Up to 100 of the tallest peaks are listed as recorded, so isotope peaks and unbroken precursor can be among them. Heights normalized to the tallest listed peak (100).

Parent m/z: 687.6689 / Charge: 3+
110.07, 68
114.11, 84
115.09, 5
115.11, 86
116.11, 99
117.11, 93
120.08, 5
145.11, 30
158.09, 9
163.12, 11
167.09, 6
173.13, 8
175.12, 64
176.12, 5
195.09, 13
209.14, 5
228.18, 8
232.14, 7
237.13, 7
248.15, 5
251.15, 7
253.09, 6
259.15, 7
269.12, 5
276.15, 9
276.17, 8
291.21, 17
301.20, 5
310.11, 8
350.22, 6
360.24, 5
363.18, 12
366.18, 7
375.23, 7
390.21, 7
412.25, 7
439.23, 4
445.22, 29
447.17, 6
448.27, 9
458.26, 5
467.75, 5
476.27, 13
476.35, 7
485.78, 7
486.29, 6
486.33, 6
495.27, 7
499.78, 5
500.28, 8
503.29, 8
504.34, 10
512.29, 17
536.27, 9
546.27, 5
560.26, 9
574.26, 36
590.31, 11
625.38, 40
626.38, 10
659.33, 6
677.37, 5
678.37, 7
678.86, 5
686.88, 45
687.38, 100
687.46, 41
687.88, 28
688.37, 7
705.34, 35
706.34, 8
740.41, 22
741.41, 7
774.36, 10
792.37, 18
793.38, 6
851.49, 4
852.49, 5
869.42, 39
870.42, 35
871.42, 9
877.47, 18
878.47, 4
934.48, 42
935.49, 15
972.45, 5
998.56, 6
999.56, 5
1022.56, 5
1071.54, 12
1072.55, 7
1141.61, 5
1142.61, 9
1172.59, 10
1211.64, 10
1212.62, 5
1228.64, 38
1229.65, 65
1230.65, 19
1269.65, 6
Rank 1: (+144.10)-MSINDSPTHGHDIHVTR (probable)
Formula: C83[13C]3H137N28[15N]O28S
Precursor mass error: -6.3 ppm
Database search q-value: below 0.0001
Taxon: Mus musculus
Observed mass: 2059.985 Da
Ions assigned:
| m/z | ion |
|---|---|
| 175.12 | y1+ +R |
| 276.17 | y2+ +T |
| 375.23 | y3+ +V |
| 512.29 | y4+ +H |
| 625.38 | y5+ +I |
| 740.41 | y6+ +D |
| 877.47 | y7+ +H |
| 439.23 | y7++ |
| 934.48 | y8+ +G |
| 467.75 | y8++ |
| 1071.54 | y9+ +H |
| 536.27 | y9++ |
| 1172.59 | y10+ +T |
| 1269.65 | y11+ +P |
| 276.15 | b1+ +(+144.10)-M |
| 363.18 | b2+ +S |
| 476.27 | b3+ +I |
| 590.31 | b4+ +N |
| 705.34 | b5+ +D |
| 792.37 | b6+ +S |
| 158.09 | y1-NH3+ |
| 495.27 | y4-NH3+ |
| 458.26 | b3-H2O+ |
| 774.36 | b6-H2O+ |
| 972.45 | b8-H2O+ |
| 248.15 | a1+ |
| 448.27 | a3+ |
| 167.09 | int. HG-CO |
| 195.09 | int. HG |
| 209.14 | int. HV-CO |
| 237.13 | int. HV |
| 251.15 | int. IH |
| 253.09 | int. HD |
| 310.11 | int. GHD |
| 350.22 | int. IHV |
| 366.18 | int. HDI |
| 447.17 | int. HGHD |
| 110.07 | imm. H |
| 145.11 | whole tag |
| 114.11 | tag reporter |
| 115.11 | tag reporter |
| 116.11 | tag reporter |
| 117.11 | tag reporter |
| 176.12 | y1+ isotope |
| 626.38 | y5+ isotope |
| 706.34 | b5+ isotope |
| 741.41 | y6+ isotope |
| 793.38 | b6+ isotope |
| 878.47 | y7+ isotope |
| 935.49 | y8+ isotope |
| 1072.55 | y9+ isotope |

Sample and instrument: The sample was prepared from Mus musculus. Recorded for this sample: material: sperm; itraq mix: Cmtm4 knockout and wild type. The peptides come from proteins digested with trypsin. Instrument used: Q Exactive.